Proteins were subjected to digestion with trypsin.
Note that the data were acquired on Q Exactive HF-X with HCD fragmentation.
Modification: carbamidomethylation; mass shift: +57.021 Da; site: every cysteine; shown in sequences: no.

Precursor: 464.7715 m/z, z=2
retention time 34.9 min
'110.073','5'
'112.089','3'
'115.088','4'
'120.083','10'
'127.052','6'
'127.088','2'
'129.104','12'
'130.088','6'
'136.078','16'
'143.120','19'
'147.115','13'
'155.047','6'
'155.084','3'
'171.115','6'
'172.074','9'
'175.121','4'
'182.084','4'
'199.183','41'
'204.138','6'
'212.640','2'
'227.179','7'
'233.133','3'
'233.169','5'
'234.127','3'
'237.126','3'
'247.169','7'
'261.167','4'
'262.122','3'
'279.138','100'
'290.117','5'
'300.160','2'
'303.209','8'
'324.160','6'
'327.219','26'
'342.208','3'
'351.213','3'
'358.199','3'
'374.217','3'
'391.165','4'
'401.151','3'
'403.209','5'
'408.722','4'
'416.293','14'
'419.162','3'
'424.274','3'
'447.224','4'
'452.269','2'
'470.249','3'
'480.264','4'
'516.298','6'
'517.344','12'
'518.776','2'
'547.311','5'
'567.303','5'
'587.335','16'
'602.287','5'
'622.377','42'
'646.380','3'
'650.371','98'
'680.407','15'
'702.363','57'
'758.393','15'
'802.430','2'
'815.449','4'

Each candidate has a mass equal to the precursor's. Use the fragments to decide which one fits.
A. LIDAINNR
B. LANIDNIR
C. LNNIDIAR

Option A: LIDAINNR. Per candidate, the matched b and y ions number 8 for A, 2 for B and 2 for C.

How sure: very strong, 99%
Ions assigned:
702.363 → y6
199.183 → a2
587.335 → y5
227.179 → b2
516.298 → y4
403.209 → y3
815.449 → y7
175.121 → y1
342.208 → b3
112.089 → Imm-R-NH3
300.160 → IDA internal